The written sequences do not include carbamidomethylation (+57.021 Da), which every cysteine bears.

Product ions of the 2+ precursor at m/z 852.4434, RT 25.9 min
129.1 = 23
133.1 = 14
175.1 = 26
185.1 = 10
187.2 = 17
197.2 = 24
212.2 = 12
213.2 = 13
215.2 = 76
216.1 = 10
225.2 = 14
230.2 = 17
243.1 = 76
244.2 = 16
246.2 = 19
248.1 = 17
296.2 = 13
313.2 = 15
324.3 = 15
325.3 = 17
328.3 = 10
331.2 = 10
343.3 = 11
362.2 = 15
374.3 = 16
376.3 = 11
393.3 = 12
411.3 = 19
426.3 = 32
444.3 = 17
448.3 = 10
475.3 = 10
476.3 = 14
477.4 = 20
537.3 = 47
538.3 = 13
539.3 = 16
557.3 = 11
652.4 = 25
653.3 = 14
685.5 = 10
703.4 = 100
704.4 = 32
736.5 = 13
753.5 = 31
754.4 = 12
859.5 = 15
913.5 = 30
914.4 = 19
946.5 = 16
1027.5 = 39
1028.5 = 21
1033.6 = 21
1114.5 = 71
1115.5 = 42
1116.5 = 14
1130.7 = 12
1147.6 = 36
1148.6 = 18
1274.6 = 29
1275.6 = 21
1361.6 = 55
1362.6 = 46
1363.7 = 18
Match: LTQTINSSGVPETTQK
Certainty: 98%
Alternative assignments: none in contention
Chemical formula: C71H122N20O28
Theoretical neutral mass: 1702.8737 Da
Precursor error: -0.9 ppm
Intensity explained: 42%
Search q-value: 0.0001
Observed mass: 1702.872 Da
Order taken from the database: L1-T2, G9-V10, P11-E12, T14-K16
Fragment assignments: 129.1 is y1-H2O | 187.2 is a2 | 197.2 is b2-H2O | 215.2 is b2 | 325.3 is b3-H2O | 343.3 is b3 | 376.3 is y3 | 426.3 is b4-H2O | 444.3 is b4 | 477.4 is y4 | 539.3 is b5-H2O | 557.3 is b5 | 685.5 is y6-H2O | 703.4 is y6 | 704.4 is y6 M+1 | 859.5 is y8 | 946.5 is y9 | 1033.6 is y10 | 1147.6 is y11 | 1148.6 is y11 M+1 | 1361.6 is y13 | 1362.6 is y13 M+1

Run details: Sample species: Exaiptasia diaphana. Recorded for this sample: material: host tissue fraction (symbionts removed). Peptides were generated by digestion with trypsin. Run on Orbitrap Fusion Lumos, fragmented with HCD. Fragment masses are of low resolution, good to about 0.5 m/z.